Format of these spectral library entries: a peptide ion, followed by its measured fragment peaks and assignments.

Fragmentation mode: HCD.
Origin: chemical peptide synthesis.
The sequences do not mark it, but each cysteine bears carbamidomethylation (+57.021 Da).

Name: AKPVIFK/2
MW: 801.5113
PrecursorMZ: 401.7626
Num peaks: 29
129.102 100 y1-H2O
130.087 2 y1-NH3
147.113 4 y1
155.118 2
169.134 3 internal PV-CO
183.113 3 b2-NH3
197.129 12 internal PV
200.139 16 b2
215.139 4
243.134 3
276.171 2 y2-H2O
294.181 14 y2
302.197 14 y5++
310.212 14 internal PVI
344.197 1
366.244 3 y6++
407.265 12 y3
429.286 4
457.281 5 internal PVIF
475.291 1
504.278 5
506.334 3 y4
561.284 1
576.311 1
585.377 1
603.386 76 y5
633.320 3
690.327 1
746.404 1
Confidence: very high, 99%

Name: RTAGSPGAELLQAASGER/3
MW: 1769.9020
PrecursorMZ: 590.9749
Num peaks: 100
120.081 4
129.102 5
157.133 6
173.128 6
175.119 7 y1
185.128 9
191.118 6
201.123 6
227.176 5 internal LL
242.150 13 internal LQ
249.161 5
277.154 4
304.161 4 y2
329.183 4
349.683 6 b8++
350.673 7 y7-H2O++
351.169 5
359.677 16 y7++
361.183 27 y3
414.206 27 b9++
414.739 5
416.220 16 y8++
442.746 9
448.215 39 y4
453.221 26
456.748 7
461.741 6 b10-H2O++
470.746 100 b10++
472.765 6 y9++
473.255 21
481.259 4
481.761 4
490.265 11
491.248 5
502.299 5
503.627 5
509.916 14
510.251 24
513.292 4
518.283 8 b11-H2O++
519.252 72 y5
527.288 67 b11++
528.923 32
529.258 63
552.603 5
552.938 10
556.274 4
566.307 6
570.290 5
578.969 4
579.296 4
581.330 4 internal PGAELL
581.820 5
582.314 15 b12-H2O++
584.630 14
584.968 24 precursor-H2O+++
594.302 7
601.364 4
617.831 13 b13-H2O++
626.836 67 b13++
629.821 8
653.336 10
653.848 4
654.329 4
662.354 20 b14++
687.826 4
697.365 4
698.359 13 b8
700.342 5 y7-H2O
701.327 9 y7-NH3
705.868 12 b15++
714.868 4
715.850 4
716.349 5
718.347 97 y7
722.852 14
735.886 4
736.368 5
752.395 4
764.387 10
764.873 13
776.350 5
776.863 4
792.885 11
793.385 25
807.413 6
807.904 6 y17++
814.410 4 y8-NH3
826.411 4
827.400 56 b9
831.432 34 y8
851.463 4
884.480 5
886.424 7
905.442 7
940.484 51 b10
943.444 7
944.507 7 y9
979.522 4
1053.567 14 b11
Confidence: very high, 99%